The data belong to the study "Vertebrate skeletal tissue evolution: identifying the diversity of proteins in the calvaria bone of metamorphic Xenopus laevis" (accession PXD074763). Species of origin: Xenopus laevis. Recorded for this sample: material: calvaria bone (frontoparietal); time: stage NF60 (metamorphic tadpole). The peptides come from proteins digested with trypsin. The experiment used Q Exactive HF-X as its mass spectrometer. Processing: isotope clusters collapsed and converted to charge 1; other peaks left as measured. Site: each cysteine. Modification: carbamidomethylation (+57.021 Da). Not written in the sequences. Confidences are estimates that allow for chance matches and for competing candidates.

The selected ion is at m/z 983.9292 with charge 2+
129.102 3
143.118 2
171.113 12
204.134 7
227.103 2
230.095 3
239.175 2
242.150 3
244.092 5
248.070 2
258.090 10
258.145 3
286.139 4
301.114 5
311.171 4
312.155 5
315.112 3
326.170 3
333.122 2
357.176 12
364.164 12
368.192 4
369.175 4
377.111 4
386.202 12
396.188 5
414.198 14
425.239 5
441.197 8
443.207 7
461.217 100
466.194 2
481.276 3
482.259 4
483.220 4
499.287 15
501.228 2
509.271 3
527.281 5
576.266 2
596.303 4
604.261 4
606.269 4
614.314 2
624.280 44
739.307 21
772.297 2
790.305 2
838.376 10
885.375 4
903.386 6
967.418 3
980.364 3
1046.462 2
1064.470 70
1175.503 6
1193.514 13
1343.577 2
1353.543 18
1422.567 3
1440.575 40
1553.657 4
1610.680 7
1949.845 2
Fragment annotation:
* 204.134 = y2+ +GK
* 364.164 = y3+ +C
* 461.217 = y4+ +P
* 624.280 = y5+ +Y
* 739.307 = y6+ +D
* 838.376 = y7+ +V
* 967.418 = y8+ +E
* 1064.470 = y9+ +P
* 1193.514 = y10+ +E
* 1353.543 = y11+ +C
* 1440.575 = y12+ +S
* 1553.657 = y13+ +L
* 1610.680 = y14+ +G
* 171.113 = b2+ +LG
* 242.150 = b3+ +A
* 357.176 = b4+ +D
* 414.198 = b5+ +G
* 527.281 = b6+ +L
* 614.314 = b7+ +S
* 903.386 = b9+ +CE
* 1343.577 = b13+
* 129.102 = y1-H2O+
* 443.207 = y4-H2O+
* 1046.462 = y9-H2O+
* 1175.503 = y10-H2O+
* 1422.567 = y12-H2O+
* 396.188 = b5-H2O+
* 509.271 = b6-H2O+
* 596.303 = b7-H2O+
* 885.375 = b9-H2O+
* 143.118 = a2+
* 386.202 = a5+
* 499.287 = a6+
* 227.103 = internal EP
* 230.095 = internal PC-CO
* 244.092 = internal GAD
* 248.070 = internal SC
* 258.090 = internal PC
* 258.145 = internal GLS
* 286.139 = internal DGL
* 301.114 = internal GADG
* 315.112 = internal PCG
* 326.170 = internal PEV
* 377.111 = internal SCE
* 441.197 = internal PEVD
* 604.261 = internal PEVDY
Peptide call: LGADGLSCEPEVDYPCGK - 0.99
Mods: only the fixed ones
Monoisotopic mass: 1965.8448 Da
Precursor error: -0.5 ppm
Bond coverage: 15 of 17
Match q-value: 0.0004
Order not fixed by the main ion series: L1-G2, G17-K18